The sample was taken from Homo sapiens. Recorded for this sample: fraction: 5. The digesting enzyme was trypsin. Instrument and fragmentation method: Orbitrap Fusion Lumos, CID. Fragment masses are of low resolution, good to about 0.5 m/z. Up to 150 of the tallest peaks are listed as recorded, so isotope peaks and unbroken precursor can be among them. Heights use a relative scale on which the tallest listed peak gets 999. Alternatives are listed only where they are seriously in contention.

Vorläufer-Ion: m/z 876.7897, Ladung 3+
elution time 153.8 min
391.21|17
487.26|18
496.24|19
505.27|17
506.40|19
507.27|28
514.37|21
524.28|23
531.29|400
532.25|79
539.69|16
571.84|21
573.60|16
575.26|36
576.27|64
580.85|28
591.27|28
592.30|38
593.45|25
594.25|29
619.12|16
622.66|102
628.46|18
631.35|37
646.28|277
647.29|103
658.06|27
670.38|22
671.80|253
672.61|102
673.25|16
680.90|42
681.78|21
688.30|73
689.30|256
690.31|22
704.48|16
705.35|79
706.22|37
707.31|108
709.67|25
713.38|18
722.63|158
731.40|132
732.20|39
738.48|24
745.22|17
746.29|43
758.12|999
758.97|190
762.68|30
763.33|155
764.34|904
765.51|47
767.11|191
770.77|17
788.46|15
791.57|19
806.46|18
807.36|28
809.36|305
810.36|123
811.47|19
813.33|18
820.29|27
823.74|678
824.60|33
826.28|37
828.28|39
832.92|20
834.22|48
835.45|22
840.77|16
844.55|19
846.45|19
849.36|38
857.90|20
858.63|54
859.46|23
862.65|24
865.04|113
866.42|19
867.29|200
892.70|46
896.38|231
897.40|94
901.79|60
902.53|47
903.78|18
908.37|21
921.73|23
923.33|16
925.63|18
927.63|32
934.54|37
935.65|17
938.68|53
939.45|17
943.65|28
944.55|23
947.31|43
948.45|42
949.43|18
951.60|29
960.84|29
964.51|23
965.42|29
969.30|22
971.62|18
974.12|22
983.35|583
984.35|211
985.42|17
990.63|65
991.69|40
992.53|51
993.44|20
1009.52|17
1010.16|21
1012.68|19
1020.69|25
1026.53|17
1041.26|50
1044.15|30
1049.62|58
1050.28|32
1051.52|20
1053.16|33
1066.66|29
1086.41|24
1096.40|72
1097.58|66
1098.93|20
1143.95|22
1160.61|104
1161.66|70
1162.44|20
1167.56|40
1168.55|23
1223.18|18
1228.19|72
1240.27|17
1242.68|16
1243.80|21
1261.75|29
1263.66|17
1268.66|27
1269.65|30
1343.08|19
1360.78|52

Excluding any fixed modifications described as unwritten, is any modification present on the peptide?
Yes. Mods: a TMT 6/10/11-plex tag on the N-terminus.

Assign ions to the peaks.
531.29: y4
532.25: y4 M+1
646.28: y5
647.29: y5 M+1
671.80: b11-18^2+
722.63: b12-18^2+
731.40: b12^2+
758.12: b13-18^2+
767.11: b13^2+
809.36: y6
810.36: y6 M+1
823.74: b14^2+
867.29: b15^2+ or y16-18^2+
896.38: y7
897.40: y7 M+1
965.42: y8-18
983.35: y8
984.35: y8 M+1
990.63: b7
991.69: b7 M+1
1096.40: y9
1160.61: b9
1161.66: b9 M+1
1167.56: y10
1168.55: y10 M+1
1261.75: b10
1268.66: y11
1360.78: b11

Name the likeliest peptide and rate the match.
[TMT6plex]-FLDSNALGLTVTALSSYDPQMR, probability 99%

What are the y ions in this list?
y4, y5, y6, y7, y8, y9, y10 and y11.

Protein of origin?
Nucleolar pre-ribosomal-associated protein 1 (URB1, O60287), residues 1662 to 1683.

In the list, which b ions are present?
b7, b9, b10, b11, b12, b13 and b14.

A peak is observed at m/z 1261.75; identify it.
m/z 1261.75: b10, the first 10 residues (FLDSNALGLT), charge 1+.